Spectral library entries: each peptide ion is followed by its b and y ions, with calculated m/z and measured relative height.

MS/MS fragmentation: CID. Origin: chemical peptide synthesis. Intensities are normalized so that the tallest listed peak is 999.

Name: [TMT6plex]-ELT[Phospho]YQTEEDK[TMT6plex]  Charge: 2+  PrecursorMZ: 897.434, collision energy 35
359.2128 <160> (b(1))
376.2757 <519> (y(1))
472.2969 <150> (b(2))
491.3027 <110> (y(2))
620.3453 <150> (y(3))
653.3109 <50> (b(3))
661.7894 <10> (y(8) 2+)
718.3314 <290> (y(9) 2+)
749.3879 <120> (y(4))
816.3742 <30> (b(4))
850.4355 <400> (y(5))
944.4328 <140> (b(5))
978.4941 <160> (y(6))
1045.4805 <10> (b(6))
1141.5575 <999> (y(7))
1174.5231 <50> (b(7))
1303.5657 <100> (b(8))
1322.5714 <50> (y(8))
1418.5925 <210> (b(9))
1435.6555 <20> (y(9))

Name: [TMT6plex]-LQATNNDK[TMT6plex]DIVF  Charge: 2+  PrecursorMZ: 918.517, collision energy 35
343.2543 <40> (b(1))
471.3128 <60> (b(2))
542.3500 <40> (b(3))
643.3976 <20> (b(4))
672.3878 <50> (b(8) 2+)
729.9013 <999> (b(9) 2+)
757.4406 <20> (b(5))
786.4433 <519> (b(10) 2+)
835.9775 <689> (b(11) 2+)
850.5236 <180> (y(5))
871.4835 <20> (b(6))
965.5505 <20> (y(6))
986.5104 <210> (b(7))
1079.5934 <20> (y(7))
1193.6364 <20> (y(8))
1294.6841 <30> (y(9))
1365.7212 <30> (y(10))
1493.7798 <20> (y(11))

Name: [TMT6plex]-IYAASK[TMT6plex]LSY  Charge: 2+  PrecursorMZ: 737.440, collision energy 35
269.1132 <10> (y(2))
343.2543 <460> (b(1))
506.3176 <300> (b(2))
546.8445 <809> (b(6) 2+)
577.3547 <270> (b(3))
603.3865 <879> (b(7) 2+)
646.9026 <999> (b(8) 2+)
648.3918 <260> (b(4))
826.4872 <290> (y(5))
897.5243 <330> (y(6))
968.5614 <430> (y(7))
1131.6248 <899> (y(8))

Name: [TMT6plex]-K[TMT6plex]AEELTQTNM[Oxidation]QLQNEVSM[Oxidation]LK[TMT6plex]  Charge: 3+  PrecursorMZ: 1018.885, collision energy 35
376.2757 <343> (y(1))
394.2575 <62> (b(3) 2+)
458.7788 <62> (b(4) 2+)
489.3598 <187> (y(2))
515.3209 <62> (b(5) 2+)
565.8447 <62> (b(6) 2+)
587.4281 <94> (b(1))
597.3235 <62> (y(8) 2+)
629.8740 <62> (b(7) 2+)
636.3952 <156> (y(3))
658.4652 <62> (b(2))
680.3978 <125> (b(8) 2+)
723.4272 <687> (y(4))
737.4193 <250> (b(9) 2+)
787.5078 <94> (b(3))
791.4125 <94> (y(11) 2+)
810.9370 <187> (b(10) 2+)
822.4957 <406> (y(5))
848.4340 <62> (y(12) 2+)
874.9663 <468> (b(11) 2+)
898.9578 <219> (y(13) 2+)
916.5504 <94> (b(4))
931.5083 <843> (b(12) 2+)
951.5382 <250> (y(6))
995.5376 <718> (b(13) 2+)
1029.6345 <125> (b(5))
1052.5591 <343> (b(14) 2+)
1065.5812 <500> (y(7))
1117.0803 <843> (b(15) 2+)
1130.6821 <156> (b(6))
1134.5743 <187> (y(17) 2+)
1166.6146 <999> (b(16) 2+)
1193.6398 <375> (y(8))
1210.1306 <312> (b(17) 2+)
1258.7407 <187> (b(7))
1283.6483 <219> (b(18) 2+)
1306.7238 <250> (y(9))
1340.1903 <562> (b(19) 2+)
1359.7885 <125> (b(8))
1434.7823 <125> (y(10))
1473.8313 <156> (b(9))
1581.8177 <31> (y(11))
1620.8667 <62> (b(10))
1748.9253 <31> (b(11))
1796.9084 <31> (y(13))
1862.0094 <62> (b(12))

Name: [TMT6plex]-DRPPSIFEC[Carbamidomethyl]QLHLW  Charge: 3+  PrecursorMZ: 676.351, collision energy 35
251.1528 <26> (b(2) 2+)
318.1812 <26> (y(2))
455.2401 <39> (y(3))
521.7978 <26> (b(7) 2+)
586.3191 <52> (b(8) 2+)
666.8239 <26> (y(10) 2+)
730.3637 <415> (b(10) 2+)
786.9057 <999> (b(11) 2+)
841.9272 <65> (y(13) 2+)
855.4352 <259> (b(12) 2+)
856.4134 <52> (y(6))
911.9772 <13> (b(13) 2+)

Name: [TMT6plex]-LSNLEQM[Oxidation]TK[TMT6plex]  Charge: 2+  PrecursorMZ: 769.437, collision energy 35
343.2543 <490> (b(1))
376.2757 <769> (y(1))
430.2863 <280> (b(2))
477.3234 <20> (y(2))
497.7757 <10> (y(6) 2+)
544.3292 <170> (b(3))
554.7971 <20> (y(7) 2+)
598.3131 <200> (y(8) 2+)
624.3588 <40> (y(3))
657.4133 <300> (b(4))
752.4174 <999> (y(4))
786.4559 <50> (b(5))
881.4600 <10> (y(5))
914.5145 <20> (b(6))
994.5441 <20> (y(6))
1061.5498 <10> (b(7))
1108.5870 <150> (y(7))
1162.5975 <460> (b(8))
1195.6190 <280> (y(8))

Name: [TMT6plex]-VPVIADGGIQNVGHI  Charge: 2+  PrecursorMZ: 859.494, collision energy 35
269.1608 <30> (y(2))
326.1823 <60> (y(3))
329.2386 <310> (b(1))
425.2507 <50> (y(4))
426.2914 <20> (b(2))
525.3598 <70> (b(3))
539.2936 <40> (y(5))
540.7753 <20> (y(11) 2+)
638.4438 <140> (b(4))
667.3522 <50> (y(6))
695.3779 <70> (y(14) 2+)
709.4810 <80> (b(5))
780.4363 <370> (y(7))
793.9462 <999> (b(14) 2+)
824.5079 <430> (b(6))
837.4577 <60> (y(8))
881.5294 <30> (b(7))
894.4792 <340> (y(9))
938.5508 <100> (b(8))
1009.5061 <70> (y(10))
1051.6349 <170> (b(9))
1080.5432 <80> (y(11))
1179.6935 <130> (b(10))
1193.6273 <50> (y(12))
1292.6957 <20> (y(13))
1293.7365 <140> (b(11))
1389.7485 <629> (y(14))
1392.8048 <300> (b(12))
1449.8263 <210> (b(13))

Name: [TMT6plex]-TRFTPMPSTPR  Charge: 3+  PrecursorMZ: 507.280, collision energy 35
175.1190 <148> (y(1))
230.6293 <148> (y(4) 2+)
244.1631 <148> (b(2) 2+)
272.1717 <74> (y(2))
279.1557 <111> (y(5) 2+)
317.6974 <37> (b(3) 2+)
368.2212 <148> (b(4) 2+)
373.2194 <74> (y(3))
416.7476 <74> (b(5) 2+)
443.7262 <37> (y(8) 2+)
460.2514 <185> (y(4))
482.2678 <518> (b(6) 2+)
487.3190 <185> (b(2))
530.7942 <111> (b(7) 2+)
557.3042 <999> (y(5))
574.3102 <222> (b(8) 2+)
595.3110 <74> (y(10) 2+)
624.8340 <296> (b(9) 2+)
634.3874 <37> (b(3))
673.3604 <370> (b(10) 2+)
688.3447 <111> (y(6))
785.3975 <296> (y(7))
886.4451 <37> (y(8))
963.5283 <74> (b(6))
1033.5135 <37> (y(9))

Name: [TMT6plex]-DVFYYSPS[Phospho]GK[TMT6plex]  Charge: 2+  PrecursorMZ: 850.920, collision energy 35
345.1971 <220> (b(1))
376.2757 <529> (y(1))
433.2972 <679> (y(2))
444.2656 <260> (b(2))
474.2255 <380> (y(6) 2+)
555.7571 <20> (y(7) 2+)
591.3340 <470> (b(3))
600.2955 <340> (y(3))
629.2913 <10> (y(8) 2+)
678.8256 <110> (y(9) 2+)
697.3483 <290> (y(4))
754.3973 <759> (b(4))
784.3804 <360> (y(5))
917.4606 <759> (b(5))
947.4437 <140> (y(6))
1004.4927 <999> (b(6))
1101.5454 <140> (b(7))
1110.5070 <150> (y(7))
1257.5754 <130> (y(8))
1268.5438 <50> (b(8))
1325.5653 <150> (b(9))
1356.6438 <100> (y(9))

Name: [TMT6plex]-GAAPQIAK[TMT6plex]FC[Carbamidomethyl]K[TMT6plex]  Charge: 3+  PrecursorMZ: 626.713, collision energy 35
287.1917 <65> (b(1))
358.2288 <206> (b(2))
376.2757 <293> (y(1))
429.2659 <369> (b(3))
520.8200 <239> (y(4) 2+)
526.3187 <119> (b(4))
536.3064 <130> (y(2))
556.3386 <348> (y(5) 2+)
598.3818 <966> (b(8) 2+)
612.8806 <521> (y(6) 2+)
654.3773 <109> (b(5))
671.9160 <239> (b(9) 2+)
676.9099 <65> (y(7) 2+)
683.3748 <369> (y(3))
725.4362 <999> (y(8) 2+)
751.9313 <152> (b(10) 2+)
760.9548 <543> (y(9) 2+)
767.4613 <130> (b(6))
796.4734 <174> (y(10) 2+)
838.4984 <54> (b(7))
1040.6327 <76> (y(4))
1111.6698 <76> (y(5))
1224.7539 <22> (y(6))
1449.8652 <11> (y(8))

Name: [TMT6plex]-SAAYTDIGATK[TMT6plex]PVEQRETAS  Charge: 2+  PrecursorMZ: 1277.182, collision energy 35
459.2765 <129> (b(3))
622.3398 <64> (b(4))
687.3829 <32> (y(10) 2+)
691.3369 <161> (y(6))
723.3875 <64> (b(5))
801.9361 <64> (y(13) 2+)
820.3795 <64> (y(7))
838.4144 <999> (b(6))
858.4781 <354> (y(14) 2+)
932.0168 <32> (b(14) 2+)
951.4985 <193> (b(7))
966.5154 <32> (y(16) 2+)
996.0461 <64> (b(15) 2+)
1008.5200 <129> (b(8))
1016.5007 <451> (y(9))
1074.0967 <64> (b(16) 2+)
1079.5570 <97> (b(9))
1083.5657 <64> (y(18) 2+)
1119.0842 <64> (y(19) 2+)
1138.6179 <193> (b(17) 2+)
1180.6047 <258> (b(10))
1189.1418 <161> (b(18) 2+)
1224.6604 <322> (b(19) 2+)
1373.7587 <129> (y(10))
1474.8063 <129> (y(11))
1537.8627 <322> (b(11))
1545.8434 <129> (y(12))
1602.8649 <354> (y(13))
1715.9490 <902> (y(14))
1733.9838 <64> (b(13))
1830.9758 <129> (y(15))
1863.0264 <226> (b(14))
1932.0236 <97> (y(16))

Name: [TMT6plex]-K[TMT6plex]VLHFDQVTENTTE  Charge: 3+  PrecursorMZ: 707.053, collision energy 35
249.1081 <87> (y(2))
350.1558 <14> (y(3))
400.2939 <29> (b(3) 2+)
464.1987 <29> (y(4))
468.8234 <72> (b(4) 2+)
542.3576 <58> (b(5) 2+)
593.2413 <29> (y(5))
599.8711 <304> (b(6) 2+)
663.9003 <203> (b(7) 2+)
686.4965 <159> (b(2))
694.2890 <58> (y(6))
713.4346 <376> (b(8) 2+)
763.9584 <333> (b(9) 2+)
799.5806 <29> (b(3))
828.4797 <999> (b(10) 2+)
885.5012 <753> (b(11) 2+)
921.4160 <43> (y(8))
936.6395 <753> (b(4))
986.5488 <101> (b(13) 2+)
1198.7349 <14> (b(6))